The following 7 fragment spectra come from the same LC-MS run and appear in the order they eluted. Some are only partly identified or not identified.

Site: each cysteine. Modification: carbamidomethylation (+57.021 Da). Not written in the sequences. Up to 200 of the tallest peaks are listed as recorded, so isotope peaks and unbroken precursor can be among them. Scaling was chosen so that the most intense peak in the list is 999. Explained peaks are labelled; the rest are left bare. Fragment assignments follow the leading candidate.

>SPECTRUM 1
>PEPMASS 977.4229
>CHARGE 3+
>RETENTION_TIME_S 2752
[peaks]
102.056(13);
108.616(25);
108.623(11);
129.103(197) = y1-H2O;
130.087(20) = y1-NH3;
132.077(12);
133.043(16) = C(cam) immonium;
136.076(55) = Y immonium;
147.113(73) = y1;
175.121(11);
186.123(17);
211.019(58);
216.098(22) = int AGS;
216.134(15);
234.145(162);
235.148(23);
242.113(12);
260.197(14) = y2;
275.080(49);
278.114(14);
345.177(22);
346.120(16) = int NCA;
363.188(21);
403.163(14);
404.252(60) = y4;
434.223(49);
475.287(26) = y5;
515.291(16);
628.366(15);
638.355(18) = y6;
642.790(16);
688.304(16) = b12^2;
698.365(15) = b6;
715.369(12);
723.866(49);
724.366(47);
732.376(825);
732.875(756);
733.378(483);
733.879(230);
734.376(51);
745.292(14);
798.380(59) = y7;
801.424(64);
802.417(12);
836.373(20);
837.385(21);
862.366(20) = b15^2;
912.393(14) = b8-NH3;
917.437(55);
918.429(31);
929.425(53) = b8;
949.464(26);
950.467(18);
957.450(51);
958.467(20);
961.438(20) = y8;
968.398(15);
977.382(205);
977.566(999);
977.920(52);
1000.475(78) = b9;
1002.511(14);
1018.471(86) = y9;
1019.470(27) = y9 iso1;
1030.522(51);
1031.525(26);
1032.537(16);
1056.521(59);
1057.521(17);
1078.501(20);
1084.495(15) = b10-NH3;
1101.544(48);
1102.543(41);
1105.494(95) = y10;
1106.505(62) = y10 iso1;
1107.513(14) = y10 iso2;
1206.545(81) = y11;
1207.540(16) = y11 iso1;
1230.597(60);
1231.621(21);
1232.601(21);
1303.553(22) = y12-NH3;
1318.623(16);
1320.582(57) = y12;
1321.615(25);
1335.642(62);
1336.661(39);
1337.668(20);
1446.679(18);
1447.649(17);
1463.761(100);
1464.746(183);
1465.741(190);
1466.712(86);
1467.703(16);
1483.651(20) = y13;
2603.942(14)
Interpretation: KNNNLNCAATNCAYNTSGYCYAGSIK with an M+1 precursor
Estimated confidence: 90%
Alternative assignments: KNNNLNCAATN(deam)CAYNTSGYCYAGSIK - 5%
A deamidated peptide is hard to tell from a heavier isotope of the unmodified one.
Mods: only the fixed ones | Monoisotopic mass: 2928.2589 Da | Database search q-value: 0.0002

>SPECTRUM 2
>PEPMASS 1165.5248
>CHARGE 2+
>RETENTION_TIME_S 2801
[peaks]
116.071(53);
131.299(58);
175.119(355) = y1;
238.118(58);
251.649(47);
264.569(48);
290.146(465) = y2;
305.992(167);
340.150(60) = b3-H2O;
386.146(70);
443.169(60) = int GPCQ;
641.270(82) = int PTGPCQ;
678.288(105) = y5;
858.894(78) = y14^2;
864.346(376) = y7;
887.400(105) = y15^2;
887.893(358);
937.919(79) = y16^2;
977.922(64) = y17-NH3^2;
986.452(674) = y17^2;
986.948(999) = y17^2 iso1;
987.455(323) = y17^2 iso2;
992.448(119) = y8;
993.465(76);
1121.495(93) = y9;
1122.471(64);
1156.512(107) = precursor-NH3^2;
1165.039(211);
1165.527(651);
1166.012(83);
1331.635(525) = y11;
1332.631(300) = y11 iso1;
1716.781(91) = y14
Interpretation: ELDPTGPCQPIEKGECLDDR with an M+1 precursor
Estimated confidence: 99%
Mods: only the fixed ones | Monoisotopic mass: 2328.0362 Da | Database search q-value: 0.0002

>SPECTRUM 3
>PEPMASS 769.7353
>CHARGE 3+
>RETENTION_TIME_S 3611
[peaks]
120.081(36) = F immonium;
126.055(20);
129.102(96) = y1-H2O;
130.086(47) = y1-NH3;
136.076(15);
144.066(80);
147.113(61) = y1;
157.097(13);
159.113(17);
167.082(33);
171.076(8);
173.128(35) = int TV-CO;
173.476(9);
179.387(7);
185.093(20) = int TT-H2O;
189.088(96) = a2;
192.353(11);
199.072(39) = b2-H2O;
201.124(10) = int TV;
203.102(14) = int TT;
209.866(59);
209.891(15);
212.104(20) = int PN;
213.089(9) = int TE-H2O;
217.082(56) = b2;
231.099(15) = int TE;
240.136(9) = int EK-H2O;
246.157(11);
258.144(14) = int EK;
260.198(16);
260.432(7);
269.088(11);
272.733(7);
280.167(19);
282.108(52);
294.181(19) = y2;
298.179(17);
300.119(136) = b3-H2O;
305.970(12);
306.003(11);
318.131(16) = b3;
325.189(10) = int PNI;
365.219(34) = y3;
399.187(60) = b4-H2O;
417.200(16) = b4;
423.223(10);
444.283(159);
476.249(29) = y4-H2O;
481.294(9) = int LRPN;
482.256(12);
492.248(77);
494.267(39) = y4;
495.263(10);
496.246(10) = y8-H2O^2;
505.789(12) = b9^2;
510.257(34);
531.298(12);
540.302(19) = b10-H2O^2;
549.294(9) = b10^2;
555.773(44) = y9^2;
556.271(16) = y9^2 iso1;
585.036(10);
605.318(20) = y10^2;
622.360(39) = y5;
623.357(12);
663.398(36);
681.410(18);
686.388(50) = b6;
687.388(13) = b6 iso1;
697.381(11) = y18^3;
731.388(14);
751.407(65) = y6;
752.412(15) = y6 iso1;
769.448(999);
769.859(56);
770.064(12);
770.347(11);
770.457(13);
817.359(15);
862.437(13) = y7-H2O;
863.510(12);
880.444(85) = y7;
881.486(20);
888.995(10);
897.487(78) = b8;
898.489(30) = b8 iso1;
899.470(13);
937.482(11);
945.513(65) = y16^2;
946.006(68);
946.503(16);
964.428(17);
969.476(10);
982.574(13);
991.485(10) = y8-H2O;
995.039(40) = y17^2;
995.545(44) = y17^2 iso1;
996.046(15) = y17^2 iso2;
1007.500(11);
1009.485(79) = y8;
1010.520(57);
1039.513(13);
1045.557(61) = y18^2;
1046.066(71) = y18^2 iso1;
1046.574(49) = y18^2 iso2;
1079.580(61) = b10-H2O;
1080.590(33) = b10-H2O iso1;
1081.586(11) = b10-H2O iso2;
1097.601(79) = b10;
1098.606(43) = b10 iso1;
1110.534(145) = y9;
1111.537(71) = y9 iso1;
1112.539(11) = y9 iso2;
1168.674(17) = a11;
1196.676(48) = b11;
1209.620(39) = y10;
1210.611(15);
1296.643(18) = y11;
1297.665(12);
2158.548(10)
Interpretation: DTTVLRPNISVTEEEKEAFK with an M+1 precursor
Estimated confidence: 99%
Mods: none | Monoisotopic mass: 2305.1802 Da | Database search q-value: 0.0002

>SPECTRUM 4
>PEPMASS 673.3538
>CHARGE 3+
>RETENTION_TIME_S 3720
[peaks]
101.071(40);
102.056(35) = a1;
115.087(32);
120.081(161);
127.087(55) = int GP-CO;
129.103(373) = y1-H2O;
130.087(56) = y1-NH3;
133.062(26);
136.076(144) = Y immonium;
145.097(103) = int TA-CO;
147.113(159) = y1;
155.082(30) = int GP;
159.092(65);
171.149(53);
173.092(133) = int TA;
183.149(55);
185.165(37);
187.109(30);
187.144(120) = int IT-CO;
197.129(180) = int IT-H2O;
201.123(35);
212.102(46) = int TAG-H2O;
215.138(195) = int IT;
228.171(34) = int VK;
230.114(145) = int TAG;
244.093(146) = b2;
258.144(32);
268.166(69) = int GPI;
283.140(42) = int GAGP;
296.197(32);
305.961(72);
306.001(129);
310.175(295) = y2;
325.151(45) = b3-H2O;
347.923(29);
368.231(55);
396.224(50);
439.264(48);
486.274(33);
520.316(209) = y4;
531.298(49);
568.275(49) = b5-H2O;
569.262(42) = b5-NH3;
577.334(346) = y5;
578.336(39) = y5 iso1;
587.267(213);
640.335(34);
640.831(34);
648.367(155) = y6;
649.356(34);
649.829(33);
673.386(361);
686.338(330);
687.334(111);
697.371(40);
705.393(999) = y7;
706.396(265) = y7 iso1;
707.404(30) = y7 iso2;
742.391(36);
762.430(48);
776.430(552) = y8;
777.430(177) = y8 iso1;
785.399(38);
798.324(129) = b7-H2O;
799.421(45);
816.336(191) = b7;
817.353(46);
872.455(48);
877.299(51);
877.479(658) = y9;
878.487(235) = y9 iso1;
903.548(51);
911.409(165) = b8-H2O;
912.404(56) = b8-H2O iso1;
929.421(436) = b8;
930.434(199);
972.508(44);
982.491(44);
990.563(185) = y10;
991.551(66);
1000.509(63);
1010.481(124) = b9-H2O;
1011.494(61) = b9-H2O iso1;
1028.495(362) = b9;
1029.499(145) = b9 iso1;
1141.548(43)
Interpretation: ENVKDN(deam)DLVITAGAGPIYK
Estimated confidence: 85%
Alternative assignments: another sequence or form - 15%
Mods: deamidation on N6 | Monoisotopic mass: 2017.0368 Da | Precursor error: +1.4 ppm

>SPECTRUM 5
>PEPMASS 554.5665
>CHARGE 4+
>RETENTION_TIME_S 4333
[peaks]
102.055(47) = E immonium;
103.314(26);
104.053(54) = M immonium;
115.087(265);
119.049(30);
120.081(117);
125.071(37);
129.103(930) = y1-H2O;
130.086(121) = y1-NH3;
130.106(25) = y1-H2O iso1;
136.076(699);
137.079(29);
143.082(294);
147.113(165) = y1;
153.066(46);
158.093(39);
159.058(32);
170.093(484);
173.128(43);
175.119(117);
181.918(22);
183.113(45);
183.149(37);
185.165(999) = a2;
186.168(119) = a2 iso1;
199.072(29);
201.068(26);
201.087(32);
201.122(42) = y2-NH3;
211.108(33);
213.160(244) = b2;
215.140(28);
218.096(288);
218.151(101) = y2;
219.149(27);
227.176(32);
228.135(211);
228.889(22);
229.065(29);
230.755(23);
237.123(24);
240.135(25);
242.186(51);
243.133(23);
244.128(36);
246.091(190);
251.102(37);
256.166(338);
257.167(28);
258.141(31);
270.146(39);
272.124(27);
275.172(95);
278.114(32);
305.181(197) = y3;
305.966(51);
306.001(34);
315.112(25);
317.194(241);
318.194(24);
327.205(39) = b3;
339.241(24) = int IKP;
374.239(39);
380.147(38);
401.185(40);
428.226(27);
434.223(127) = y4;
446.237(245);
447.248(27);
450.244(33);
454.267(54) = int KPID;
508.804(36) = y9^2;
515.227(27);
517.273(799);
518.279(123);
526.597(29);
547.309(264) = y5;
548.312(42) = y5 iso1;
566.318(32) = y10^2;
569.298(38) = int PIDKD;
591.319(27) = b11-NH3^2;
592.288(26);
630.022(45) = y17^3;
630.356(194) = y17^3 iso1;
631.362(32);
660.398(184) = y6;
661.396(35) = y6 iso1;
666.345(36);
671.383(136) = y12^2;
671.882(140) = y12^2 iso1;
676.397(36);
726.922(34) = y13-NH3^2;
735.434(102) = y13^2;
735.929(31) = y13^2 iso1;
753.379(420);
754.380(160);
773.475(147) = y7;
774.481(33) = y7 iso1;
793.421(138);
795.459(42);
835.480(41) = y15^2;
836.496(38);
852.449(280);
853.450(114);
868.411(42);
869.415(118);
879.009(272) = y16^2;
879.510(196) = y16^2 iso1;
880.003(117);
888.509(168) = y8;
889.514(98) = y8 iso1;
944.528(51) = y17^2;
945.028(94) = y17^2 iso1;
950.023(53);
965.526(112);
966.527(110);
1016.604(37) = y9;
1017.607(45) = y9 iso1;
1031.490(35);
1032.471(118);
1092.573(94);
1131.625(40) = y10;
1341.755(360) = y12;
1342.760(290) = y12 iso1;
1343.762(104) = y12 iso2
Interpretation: VINMSSIKPIDKDLILESAK with an M+1 precursor
Estimated confidence: 99%
Mods: none | Monoisotopic mass: 2213.2341 Da | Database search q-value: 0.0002

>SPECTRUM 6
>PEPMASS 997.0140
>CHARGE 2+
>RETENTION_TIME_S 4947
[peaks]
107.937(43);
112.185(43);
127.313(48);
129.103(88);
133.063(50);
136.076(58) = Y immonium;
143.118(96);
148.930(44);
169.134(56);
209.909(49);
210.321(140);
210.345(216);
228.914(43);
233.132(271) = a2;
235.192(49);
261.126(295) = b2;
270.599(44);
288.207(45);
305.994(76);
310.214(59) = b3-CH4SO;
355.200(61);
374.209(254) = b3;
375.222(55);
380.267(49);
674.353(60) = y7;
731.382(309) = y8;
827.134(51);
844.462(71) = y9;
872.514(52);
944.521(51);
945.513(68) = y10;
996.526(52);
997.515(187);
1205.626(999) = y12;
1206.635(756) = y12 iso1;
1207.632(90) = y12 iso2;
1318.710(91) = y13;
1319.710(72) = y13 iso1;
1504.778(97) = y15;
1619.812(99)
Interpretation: M(ox)LLNGELPYTIGGGIGQSR with an M+1 precursor
Estimated confidence: 75%
Alternative assignments: M(ox)LLN(deam)GELPYTIGGGIGQSR - 20%
A deamidated peptide is hard to tell from a heavier isotope of the unmodified one.

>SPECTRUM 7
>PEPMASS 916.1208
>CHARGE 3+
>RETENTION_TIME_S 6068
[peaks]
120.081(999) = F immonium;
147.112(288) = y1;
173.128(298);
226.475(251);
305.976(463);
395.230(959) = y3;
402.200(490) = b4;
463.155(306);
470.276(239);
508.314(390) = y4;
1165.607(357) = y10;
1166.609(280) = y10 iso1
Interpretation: TSNVINQCSFLDSIEATENLITFK with an M+2 precursor
Estimated confidence: 60%
Alternative assignments: another sequence or form - 40%

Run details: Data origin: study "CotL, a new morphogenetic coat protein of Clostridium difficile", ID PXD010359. The specimen is from Clostridioides difficile 630. The study characterises CotL, a spore coat protein of Clostridioides difficile needed for assembly of the spore coat and exosporium. Shotgun proteomics of purified spores was used to identify spore proteins. Only one run, from strain 630 spores, is deposited here. Experimental condition: strain: 630; material: spores; extract: total spore proteins, urea 8 M. The peptides result from digestion with trypsin. MS2 spectra: HCD, acquired on Q Exactive HF.